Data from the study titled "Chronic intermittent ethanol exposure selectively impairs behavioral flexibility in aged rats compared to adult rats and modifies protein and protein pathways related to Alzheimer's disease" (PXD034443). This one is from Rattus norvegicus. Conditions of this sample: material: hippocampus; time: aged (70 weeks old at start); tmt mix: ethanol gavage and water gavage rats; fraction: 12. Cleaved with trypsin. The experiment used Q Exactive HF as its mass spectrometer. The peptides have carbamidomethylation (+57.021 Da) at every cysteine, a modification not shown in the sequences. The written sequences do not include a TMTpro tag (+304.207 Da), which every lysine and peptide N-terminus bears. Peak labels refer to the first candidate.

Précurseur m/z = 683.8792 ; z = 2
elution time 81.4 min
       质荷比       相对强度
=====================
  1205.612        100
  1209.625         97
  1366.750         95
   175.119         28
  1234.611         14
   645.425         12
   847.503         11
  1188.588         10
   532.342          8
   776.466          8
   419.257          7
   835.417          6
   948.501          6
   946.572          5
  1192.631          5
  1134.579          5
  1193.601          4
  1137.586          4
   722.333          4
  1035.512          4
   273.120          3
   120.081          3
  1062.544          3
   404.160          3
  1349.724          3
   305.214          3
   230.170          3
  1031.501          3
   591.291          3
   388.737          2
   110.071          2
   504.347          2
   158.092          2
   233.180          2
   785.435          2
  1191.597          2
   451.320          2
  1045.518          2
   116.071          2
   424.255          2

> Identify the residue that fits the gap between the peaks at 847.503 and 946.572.
gap=99.069; residue=valine (V); residue mass=99.068

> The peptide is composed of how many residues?
The peptide is 9 residues long.

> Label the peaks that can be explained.
1366.750 is precursor; 175.119 is y1; 645.425 is b3; 847.503 is b5; 532.342 is b2; 776.466 is b4; 419.257 is b1; 835.417 is y7; 948.501 is y8; 946.572 is b6; 1192.631 is b8; 722.333 is y6; 273.120 is y2-NH3; 404.160 is y3-NH3; 305.214 is cleaved tag; 591.291 is y5; 504.347 is a2; 158.092 is y1-NH3

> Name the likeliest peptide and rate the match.
NIIMAVMDR
Probability: 99%

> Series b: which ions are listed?
b1, b2, b3, b4, b5, b6 and b8.

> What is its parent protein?
Regulating synaptic membrane exocytosis protein 1 (Rims1, Q9JIR4), residues 34 to 42.

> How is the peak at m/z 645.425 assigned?
The signal at m/z 645.425 is annotated b3: the first 3 residues (NII), charge 1+.

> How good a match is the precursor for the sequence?
Taking 683.8789 as the calculated m/z, the error equals +0.4 ppm.